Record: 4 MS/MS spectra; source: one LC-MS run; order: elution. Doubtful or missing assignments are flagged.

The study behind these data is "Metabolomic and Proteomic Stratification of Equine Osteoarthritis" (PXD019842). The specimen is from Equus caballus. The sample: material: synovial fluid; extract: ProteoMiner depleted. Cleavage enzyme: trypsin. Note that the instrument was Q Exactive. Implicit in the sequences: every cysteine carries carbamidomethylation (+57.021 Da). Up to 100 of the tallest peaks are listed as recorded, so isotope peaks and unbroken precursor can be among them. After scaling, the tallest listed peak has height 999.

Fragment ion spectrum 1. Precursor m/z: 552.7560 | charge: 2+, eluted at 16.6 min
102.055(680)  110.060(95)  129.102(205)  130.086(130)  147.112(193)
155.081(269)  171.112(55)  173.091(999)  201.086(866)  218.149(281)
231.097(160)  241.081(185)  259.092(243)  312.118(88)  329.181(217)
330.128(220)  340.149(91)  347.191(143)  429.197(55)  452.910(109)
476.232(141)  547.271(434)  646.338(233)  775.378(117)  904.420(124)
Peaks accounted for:
147.112  y1 +K
218.149  y2 +A
347.191  y3 +E
476.232  y4 +E
547.271  y5 +A
646.338  y6 +V
775.378  y7 +E
904.420  y8 +E
201.086  b2 +AE
330.128  b3 +E
129.102  y1-H2O
130.086  y1-NH3
329.181  y3-H2O
312.118  b3-H2O
173.091  a2
171.112  int VA
231.097  int EE-CO
241.081  int EE-H2O
259.092  int EE
429.197  int EEVA
102.055  immonium E
Rank 1: AEEEVAEEAK (prob. 99%)
Monoisotopic mass: 1103.4982 Da
Share of listed intensity explained: 91%

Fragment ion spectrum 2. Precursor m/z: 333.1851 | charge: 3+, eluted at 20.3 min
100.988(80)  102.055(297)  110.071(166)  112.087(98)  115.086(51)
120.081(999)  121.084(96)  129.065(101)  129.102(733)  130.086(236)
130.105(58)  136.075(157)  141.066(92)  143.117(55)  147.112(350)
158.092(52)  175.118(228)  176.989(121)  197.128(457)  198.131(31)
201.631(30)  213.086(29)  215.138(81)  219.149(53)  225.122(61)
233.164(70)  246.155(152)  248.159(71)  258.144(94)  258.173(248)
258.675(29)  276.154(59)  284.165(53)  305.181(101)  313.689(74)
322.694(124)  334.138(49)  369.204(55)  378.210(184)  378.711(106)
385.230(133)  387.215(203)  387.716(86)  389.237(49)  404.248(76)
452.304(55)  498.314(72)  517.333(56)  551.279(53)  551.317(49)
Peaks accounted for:
175.118  y1 +R
246.155  y2 +A
258.173  y4²⁺ +RI
322.694  y5²⁺ +E
387.215  y6²⁺ +E
225.122  b2 +[-17.0265]-QL
158.092  y1-NH3
498.314  y4-NH3
313.689  y5-H2O²⁺
378.210  y6-H2O²⁺
197.128  a2
102.055  immonium E
112.087  immonium R-NH3
198.131  a2 isotope
258.675  y4²⁺ isotope
378.711  y6-H2O²⁺ isotope
387.716  y6²⁺ isotope
Rank 1: [-17.0265]-QLEERIAR (prob. 99%)
Monoisotopic mass: 996.5352 Da
Share of listed intensity explained: 36%

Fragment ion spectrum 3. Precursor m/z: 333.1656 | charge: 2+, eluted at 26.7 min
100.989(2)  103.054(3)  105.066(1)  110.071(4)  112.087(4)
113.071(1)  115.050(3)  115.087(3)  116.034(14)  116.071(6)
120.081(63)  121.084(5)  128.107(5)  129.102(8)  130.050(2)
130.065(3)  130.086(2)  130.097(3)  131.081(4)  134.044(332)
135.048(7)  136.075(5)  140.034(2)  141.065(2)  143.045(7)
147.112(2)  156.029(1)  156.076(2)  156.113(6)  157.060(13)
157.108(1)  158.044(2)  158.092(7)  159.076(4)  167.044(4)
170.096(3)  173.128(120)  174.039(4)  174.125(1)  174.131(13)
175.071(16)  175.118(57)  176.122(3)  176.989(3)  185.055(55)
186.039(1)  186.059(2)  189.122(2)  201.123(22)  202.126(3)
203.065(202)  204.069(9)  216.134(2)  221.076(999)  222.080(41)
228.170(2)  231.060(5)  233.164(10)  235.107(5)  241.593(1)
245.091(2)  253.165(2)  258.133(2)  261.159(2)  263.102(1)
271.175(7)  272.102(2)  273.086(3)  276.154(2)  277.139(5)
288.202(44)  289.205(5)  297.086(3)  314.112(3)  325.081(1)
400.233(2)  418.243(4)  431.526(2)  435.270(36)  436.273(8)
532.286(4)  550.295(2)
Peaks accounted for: nothing assigned
Rank 1: unknown

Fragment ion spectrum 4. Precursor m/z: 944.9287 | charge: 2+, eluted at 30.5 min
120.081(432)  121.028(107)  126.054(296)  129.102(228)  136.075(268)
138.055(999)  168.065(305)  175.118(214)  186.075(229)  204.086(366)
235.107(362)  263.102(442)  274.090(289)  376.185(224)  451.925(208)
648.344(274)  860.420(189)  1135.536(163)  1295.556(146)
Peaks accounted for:
175.118  y1 +R
648.344  y5
860.420  y7 +PD
1135.536  y10 +SST
1295.556  y11 +C
263.102  b2 +DF
376.185  b3 +I
235.107  a2
120.081  immonium F
Rank 1: DFIAFCSSTPDTVSWR (prob. 90%)
Monoisotopic mass: 1887.8461 Da
Share of listed intensity explained: 43%